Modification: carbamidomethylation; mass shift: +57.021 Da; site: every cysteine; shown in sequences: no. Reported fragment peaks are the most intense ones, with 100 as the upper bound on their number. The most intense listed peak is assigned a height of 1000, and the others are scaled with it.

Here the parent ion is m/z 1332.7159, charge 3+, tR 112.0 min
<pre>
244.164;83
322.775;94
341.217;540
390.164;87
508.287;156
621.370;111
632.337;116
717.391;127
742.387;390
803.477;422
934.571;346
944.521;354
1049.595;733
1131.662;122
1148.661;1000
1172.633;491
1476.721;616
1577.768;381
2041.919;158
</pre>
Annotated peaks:
mz,ion
244.16,y2
341.22,y3
390.16,internal PEY
508.29,b5
621.37,b6
742.39,y6
803.48,b8-H2O
934.57,b9
1049.60,b10
1148.66,b11
1476.72,y12
1577.77,y13
ID: TVAVHLTVLDVPGPPTGPINILDVTPEYMTISWQPPK - 0.90
Mods: none; Molecular formula: C185H291N43O53S; Monoisotopic mass: 3995.1118 Da; Intensity explained: 77%; Bond coverage: 10 of 36; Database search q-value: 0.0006

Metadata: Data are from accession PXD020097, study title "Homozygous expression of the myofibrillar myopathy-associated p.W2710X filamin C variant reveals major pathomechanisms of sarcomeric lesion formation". The analysed material came from Mus musculus. The sample was digested using trypsin. Analysis was carried out on Q Exactive.